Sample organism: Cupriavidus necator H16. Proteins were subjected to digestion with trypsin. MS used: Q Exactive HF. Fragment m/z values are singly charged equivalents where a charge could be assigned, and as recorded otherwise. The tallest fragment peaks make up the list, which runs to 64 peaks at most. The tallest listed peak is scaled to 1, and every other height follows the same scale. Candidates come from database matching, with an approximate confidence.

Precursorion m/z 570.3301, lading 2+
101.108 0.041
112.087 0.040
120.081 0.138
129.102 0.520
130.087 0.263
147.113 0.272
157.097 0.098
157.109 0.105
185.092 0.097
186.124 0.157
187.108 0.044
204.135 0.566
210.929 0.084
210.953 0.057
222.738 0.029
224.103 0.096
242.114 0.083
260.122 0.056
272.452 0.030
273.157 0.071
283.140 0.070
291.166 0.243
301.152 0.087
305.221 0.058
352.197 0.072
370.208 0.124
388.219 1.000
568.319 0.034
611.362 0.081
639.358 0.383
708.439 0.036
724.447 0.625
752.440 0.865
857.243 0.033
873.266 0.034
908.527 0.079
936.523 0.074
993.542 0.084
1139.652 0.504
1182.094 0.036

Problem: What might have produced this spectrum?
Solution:
* RPGAVSALPSGK [high]

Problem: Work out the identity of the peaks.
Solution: 388.219 (y4), 752.440 (b8), 724.447 (a8), 204.135 (y2), 129.102 (y1-H2O), 1139.652 (p), 639.358 (b7), 147.113 (y1), 130.087 (y1-NH3), 291.166 (y3), 186.124 (y2-H2O), 370.208 (y4-H2O), 157.097 (internal-PS-CO), 185.092 (internal-PS), 224.103 (internal-PSG-H2O), 993.542 (b11), 242.114 (internal-PSG), 611.362 (a7), 908.527 (a10), 936.523 (b10), 273.157 (y3-H2O), 187.108 (y2-NH3), 101.108 (imm K), 112.087 (imm R-NH3), 568.319 (b6)